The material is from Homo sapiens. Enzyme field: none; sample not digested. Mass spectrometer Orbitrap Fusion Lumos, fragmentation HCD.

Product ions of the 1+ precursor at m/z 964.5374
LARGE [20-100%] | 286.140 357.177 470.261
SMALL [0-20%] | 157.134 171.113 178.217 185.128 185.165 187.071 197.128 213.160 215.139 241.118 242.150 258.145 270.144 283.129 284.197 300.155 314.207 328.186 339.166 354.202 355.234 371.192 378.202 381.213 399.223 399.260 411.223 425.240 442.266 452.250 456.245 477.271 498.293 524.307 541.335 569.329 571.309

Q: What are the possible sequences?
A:
  DAVAIVLTY | 99%

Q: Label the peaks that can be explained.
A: 283.13 (y2) | 187.07 (b2) | 286.14 (b3) | 357.18 (b4) | 470.26 (b5) | 569.33 (b6) | 378.20 (y3-H2O) | 477.27 (y4-H2O) | 339.17 (b4-H2O) | 452.25 (b5-H2O) | 258.15 (a3) | 442.27 (a5) | 541.34 (a6) | 157.13 (AI-CO internal) | 171.11 (AV internal) | 185.13 (AI internal) | 185.17 (IV-CO internal) | 197.13 (LT-H2O internal) | 213.16 (IV internal) | 215.14 (LT internal) | 242.15 (AVA internal) | 284.20 (VAI internal) | 314.21 (VLT internal) | 355.23 (AVAI internal)

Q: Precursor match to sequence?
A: The expected m/z is 964.5350, making the error +2.5 ppm.

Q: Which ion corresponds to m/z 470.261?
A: The ion at m/z 470.261 is b5, corresponding to the first 5 residues (DAVAI), charge 1+.

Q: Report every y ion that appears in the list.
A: y2.